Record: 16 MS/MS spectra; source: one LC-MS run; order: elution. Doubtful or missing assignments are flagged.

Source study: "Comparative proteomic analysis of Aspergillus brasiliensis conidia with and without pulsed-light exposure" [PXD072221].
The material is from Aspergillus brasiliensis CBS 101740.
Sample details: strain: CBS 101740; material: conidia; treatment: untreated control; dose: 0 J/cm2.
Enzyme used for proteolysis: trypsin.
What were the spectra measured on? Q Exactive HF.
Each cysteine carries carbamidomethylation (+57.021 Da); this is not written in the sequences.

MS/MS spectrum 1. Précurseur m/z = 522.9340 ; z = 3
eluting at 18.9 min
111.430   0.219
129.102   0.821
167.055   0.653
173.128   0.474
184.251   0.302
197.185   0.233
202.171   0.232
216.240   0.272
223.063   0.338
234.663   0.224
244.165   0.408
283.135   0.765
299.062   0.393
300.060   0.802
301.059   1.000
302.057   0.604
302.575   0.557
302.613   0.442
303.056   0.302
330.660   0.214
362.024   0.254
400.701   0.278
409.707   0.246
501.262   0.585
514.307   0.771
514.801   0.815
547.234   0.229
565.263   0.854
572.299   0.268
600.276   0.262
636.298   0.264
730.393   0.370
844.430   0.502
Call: KSDIGVAM(ox)GTGTDVAK selected as M+1 (prob. 0.35)
Precursor neutral mass: 1565.780 Da (M+1 peak)
Peak assignments: 129.102 y1-H2O | 400.701 b8-H2O 2+ | 409.707 b8 2+ | 501.262 b5 | 572.299 y6-H2O

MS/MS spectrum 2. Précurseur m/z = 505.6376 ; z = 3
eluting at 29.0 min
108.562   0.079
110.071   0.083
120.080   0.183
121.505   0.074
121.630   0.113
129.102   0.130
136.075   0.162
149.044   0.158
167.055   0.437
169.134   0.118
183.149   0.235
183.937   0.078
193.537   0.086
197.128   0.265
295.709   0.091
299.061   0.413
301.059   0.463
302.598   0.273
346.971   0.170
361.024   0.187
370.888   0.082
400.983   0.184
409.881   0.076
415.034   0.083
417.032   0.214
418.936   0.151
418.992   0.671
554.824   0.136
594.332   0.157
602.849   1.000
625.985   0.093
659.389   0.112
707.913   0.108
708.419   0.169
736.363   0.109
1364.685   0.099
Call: VPIPTSARPHIIGR selected as M+1 (prob. 0.60)
Precursor neutral mass: 1513.891 Da (M+1 peak)
Peak assignments: 110.071 imm(H) | 169.134 a2 | 197.128 b2 | 594.332 y11-NH3 2+ | 602.849 y11 2+ | 659.389 y12 2+ | 707.913 y13 2+ | 708.419 y13 2+ isotope

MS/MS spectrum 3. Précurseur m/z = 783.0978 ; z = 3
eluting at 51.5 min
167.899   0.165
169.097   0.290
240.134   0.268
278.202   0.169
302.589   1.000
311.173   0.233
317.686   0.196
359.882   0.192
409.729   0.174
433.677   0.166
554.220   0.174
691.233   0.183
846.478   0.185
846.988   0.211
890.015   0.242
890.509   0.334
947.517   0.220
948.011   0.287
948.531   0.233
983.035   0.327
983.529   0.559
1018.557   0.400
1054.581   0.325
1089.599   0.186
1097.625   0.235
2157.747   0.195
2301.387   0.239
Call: APAASGDVRPTLLAYAVYVRQK selected as M+1 (prob. 0.60)
Precursor neutral mass: 2346.272 Da (M+1 peak)
Peak assignments: 169.097 b2 | 240.134 b3 | 311.173 b4 | 846.478 y7-NH3 | 1018.557 y18 2+ | 1089.599 y20 2+ | 1097.625 y9

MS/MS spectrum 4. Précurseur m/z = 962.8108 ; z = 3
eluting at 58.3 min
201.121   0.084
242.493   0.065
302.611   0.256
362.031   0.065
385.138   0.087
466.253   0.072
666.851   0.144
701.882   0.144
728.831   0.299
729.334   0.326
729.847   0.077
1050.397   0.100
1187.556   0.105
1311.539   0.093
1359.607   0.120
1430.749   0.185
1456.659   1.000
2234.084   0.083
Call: unassigned
Precursor neutral mass: 2885.411 Da

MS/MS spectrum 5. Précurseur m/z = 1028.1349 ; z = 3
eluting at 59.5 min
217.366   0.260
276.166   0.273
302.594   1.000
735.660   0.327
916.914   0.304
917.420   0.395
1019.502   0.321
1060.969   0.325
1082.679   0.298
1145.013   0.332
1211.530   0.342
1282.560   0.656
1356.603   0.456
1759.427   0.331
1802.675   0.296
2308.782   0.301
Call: AAVQFGSMGLNGDAADVDIDENREEAETR selected as M+2 (prob. 0.60)
Precursor neutral mass: 3081.383 Da (M+2 peak)
Peak assignments: 276.166 y2 | 916.914 y16 2+ | 917.420 y16 2+ isotope | 1145.013 y21 2+ | 1282.560 y24 2+

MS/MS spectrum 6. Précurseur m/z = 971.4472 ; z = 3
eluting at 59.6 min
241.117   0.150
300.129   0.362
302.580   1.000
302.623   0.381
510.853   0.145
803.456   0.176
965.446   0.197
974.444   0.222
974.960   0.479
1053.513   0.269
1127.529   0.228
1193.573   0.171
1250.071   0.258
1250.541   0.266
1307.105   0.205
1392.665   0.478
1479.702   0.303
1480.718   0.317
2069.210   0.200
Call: NGQLDMFGTPAYHSPQDTETAQ(deam)LAYR (prob. 0.40); or NGQLDMFGTPAYHSPQDTETAQLAYR selected as M+1 (prob. 0.05)
A deamidated peptide is hard to tell from a heavier isotope of the unmodified one.
Precursor neutral mass: 2911.320 Da
Peak assignments (top candidate): 300.129 b3 | 965.446 precursor-H2O 3+ | 974.960 y17 2+ | 1053.513 y9 | 1127.529 y20 2+ | 1250.541 y22 2+ | 1307.105 y23 2+ | 1480.718 y13

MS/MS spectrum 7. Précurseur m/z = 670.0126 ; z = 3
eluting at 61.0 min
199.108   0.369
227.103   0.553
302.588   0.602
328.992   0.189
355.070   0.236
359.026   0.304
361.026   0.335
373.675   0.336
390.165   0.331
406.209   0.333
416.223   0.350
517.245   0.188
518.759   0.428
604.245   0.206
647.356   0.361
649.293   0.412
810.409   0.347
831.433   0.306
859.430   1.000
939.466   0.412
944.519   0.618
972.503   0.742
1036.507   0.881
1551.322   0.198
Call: AEERYPILPEYLQCVK (prob. 0.99)
Modified residues: only the fixed ones
Species: Gallus gallus
Precursor neutral mass: 2007.016 Da
Peak assignments: 199.108 int(PE-CO) | 227.103 int(PE) | 373.675 b6 2+ | 390.165 int(PEY) | 406.209 y3 | 517.245 y4-NH3 | 518.759 y8 2+ | 647.356 y5 | 649.293 b5 | 810.409 y6 | 831.433 y13-NH3 2+ | 859.430 b7 | 939.466 y7 | 944.519 a8 | 972.503 b8 | 1036.507 y8

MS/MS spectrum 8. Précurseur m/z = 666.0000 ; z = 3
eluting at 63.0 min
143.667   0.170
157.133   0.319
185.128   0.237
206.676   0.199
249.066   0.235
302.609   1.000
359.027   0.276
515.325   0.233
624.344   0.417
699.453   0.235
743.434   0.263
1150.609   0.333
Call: ALSDGYM(ox)PSTEQAIINLR selected as M+1 (prob. 0.60)
Precursor neutral mass: 1994.978 Da (M+1 peak)
Peak assignments: 157.133 a2 | 185.128 b2 | 515.325 y4 | 699.453 y6

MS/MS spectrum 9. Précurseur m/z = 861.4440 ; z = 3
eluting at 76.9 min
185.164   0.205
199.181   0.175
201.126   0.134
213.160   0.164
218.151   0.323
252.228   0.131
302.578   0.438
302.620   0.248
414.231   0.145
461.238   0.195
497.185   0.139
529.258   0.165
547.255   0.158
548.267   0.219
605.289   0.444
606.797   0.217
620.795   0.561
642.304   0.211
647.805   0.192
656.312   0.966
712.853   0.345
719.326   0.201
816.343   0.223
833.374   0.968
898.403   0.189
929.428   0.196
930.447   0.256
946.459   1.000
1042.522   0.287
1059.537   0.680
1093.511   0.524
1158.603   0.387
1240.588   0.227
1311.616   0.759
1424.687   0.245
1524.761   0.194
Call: unknown
Precursor neutral mass: 2581.310 Da

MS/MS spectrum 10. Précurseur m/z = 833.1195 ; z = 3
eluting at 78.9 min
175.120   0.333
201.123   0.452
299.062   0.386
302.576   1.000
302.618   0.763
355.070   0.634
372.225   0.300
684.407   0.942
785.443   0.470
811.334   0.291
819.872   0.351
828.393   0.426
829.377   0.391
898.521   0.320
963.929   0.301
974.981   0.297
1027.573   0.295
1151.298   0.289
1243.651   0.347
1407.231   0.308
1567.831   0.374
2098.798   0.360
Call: QQVIASGQLVVESEELTPEIVAR selected as M+2 (prob. 0.90)
Modified residues: none
Species: Aspergillus brasiliensis
Precursor neutral mass: 2496.337 Da (M+2 peak)
Peak assignments: 175.120 y1 | 684.407 y6 | 785.443 y7 | 898.521 y8 | 1027.573 y9 | 1243.651 y11

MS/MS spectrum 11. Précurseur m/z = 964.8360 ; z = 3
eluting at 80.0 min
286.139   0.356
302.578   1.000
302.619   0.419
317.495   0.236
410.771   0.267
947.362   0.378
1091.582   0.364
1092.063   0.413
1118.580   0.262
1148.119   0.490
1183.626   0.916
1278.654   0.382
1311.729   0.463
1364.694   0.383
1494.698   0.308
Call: ADVFYIQEDTGLQVKPGDLVIVEADR selected as M+2 (prob. 0.60)
Precursor neutral mass: 2891.486 Da (M+2 peak)
Peak assignments: 286.139 b3 | 1091.582 y20 2+ | 1148.119 y21 2+ | 1183.626 y11 | 1311.729 y12

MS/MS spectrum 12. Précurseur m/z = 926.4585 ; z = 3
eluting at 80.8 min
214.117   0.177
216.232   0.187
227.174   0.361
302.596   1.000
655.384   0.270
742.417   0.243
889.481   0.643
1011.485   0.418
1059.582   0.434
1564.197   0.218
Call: NVSFGGEEVIGNGEEGAAGIFSGPGGVLR selected as M+1 (prob. 0.55)
Precursor neutral mass: 2776.354 Da (M+1 peak)
Peak assignments: 214.117 b2 | 655.384 y7 | 742.417 y8 | 889.481 y9 | 1059.582 y11

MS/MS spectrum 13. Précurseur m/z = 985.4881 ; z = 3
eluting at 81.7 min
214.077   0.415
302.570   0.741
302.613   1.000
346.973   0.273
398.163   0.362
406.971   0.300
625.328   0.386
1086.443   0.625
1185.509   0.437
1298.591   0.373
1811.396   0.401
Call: TASLLFQVPGGADGPSGVLVCGEDSVTYR selected as M+2 (prob. 0.60)
Precursor neutral mass: 2953.442 Da (M+2 peak)
Peak assignments: 625.328 y5 | 1086.443 y9 | 1185.509 y10 | 1298.591 y11

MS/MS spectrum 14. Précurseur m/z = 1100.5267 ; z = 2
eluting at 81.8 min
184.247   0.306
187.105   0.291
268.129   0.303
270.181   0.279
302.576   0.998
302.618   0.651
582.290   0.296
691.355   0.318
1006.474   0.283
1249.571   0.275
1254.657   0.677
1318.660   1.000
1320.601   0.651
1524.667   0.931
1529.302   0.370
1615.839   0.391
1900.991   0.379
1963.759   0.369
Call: GLVEYLGFADQADEAADSLSK selected as M+1 (prob. 0.90)
Modified residues: none
Species: Aspergillus brasiliensis
Precursor neutral mass: 2199.039 Da (M+1 peak)
Peak assignments: 270.181 b3 | 691.355 y7 | 1006.474 y10 | 1249.571 y12 | 1320.601 y13 | 1524.667 y15

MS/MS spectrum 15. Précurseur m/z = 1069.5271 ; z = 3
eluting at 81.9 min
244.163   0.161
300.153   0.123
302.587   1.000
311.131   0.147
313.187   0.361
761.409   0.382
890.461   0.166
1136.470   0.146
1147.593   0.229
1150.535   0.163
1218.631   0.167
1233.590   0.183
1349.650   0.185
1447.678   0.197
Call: ALQAQLDLWQAEHGDFYASGIEPAFDALK selected as M+2 (prob. 0.55)
Precursor neutral mass: 3205.559 Da (M+2 peak)
Peak assignments: 300.153 int(GIE) | 313.187 b3 | 761.409 y7 | 890.461 y8 | 1147.593 y11 | 1218.631 y12

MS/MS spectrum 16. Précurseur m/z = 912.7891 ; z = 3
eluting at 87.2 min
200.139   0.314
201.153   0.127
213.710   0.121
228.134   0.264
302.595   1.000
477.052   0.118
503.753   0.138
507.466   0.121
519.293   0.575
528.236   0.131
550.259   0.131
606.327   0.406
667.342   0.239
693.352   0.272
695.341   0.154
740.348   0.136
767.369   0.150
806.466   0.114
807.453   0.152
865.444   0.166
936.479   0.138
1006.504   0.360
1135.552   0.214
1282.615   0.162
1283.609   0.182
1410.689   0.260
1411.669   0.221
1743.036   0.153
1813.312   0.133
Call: NIEGNLAAVTDQVGAFEAELSSPFQK selected as M+1 (prob. 0.90)
Modified residues: none
Species: Aspergillus brasiliensis
Precursor neutral mass: 2735.345 Da (M+1 peak)
Peak assignments: 200.139 a2 | 228.134 b2 | 503.753 y9 2+ | 519.293 y4 | 528.236 b5 | 606.327 y5 | 693.352 y6 | 695.341 b7-NH3 | 865.444 b9-NH3 | 1006.504 y9 | 1135.552 y10 | 1282.615 y11 | 1283.609 y11 isotope | 1410.689 y13